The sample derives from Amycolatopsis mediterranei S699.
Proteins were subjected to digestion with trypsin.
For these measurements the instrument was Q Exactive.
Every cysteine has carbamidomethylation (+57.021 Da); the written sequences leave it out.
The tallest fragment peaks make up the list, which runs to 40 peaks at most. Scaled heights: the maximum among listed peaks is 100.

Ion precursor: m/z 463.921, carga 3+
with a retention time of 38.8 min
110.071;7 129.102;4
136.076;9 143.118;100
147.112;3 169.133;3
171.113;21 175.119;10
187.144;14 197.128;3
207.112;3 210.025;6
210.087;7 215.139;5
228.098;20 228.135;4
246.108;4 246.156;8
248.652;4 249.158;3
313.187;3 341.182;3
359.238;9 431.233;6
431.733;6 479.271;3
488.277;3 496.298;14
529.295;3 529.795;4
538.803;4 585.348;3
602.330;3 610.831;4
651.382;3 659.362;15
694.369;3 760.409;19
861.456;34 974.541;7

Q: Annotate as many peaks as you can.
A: 175.119 y1 +R; 246.156 y2 +A; 359.238 y3 +L; 496.298 y4 +H; 248.652 y4++; 659.362 y5 +Y; 760.409 y6 +T; 861.456 y7 +T; 431.233 y7++; 974.541 y8 +L; 171.113 b2 +GL; 228.135 b3 +G; 529.295 b6 +STL; 479.271 y4-NH3; 143.118 a2; 187.144 int TL-CO; 197.128 int TL-H2O; 215.139 int TL; 228.098 int GST-H2O; 246.108 int GST; 110.071 Imm-H; 136.076 Imm-Y

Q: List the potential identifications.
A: GLGSTLTTYHLAR, probability 99%

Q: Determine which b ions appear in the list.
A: b2, b3 and b6.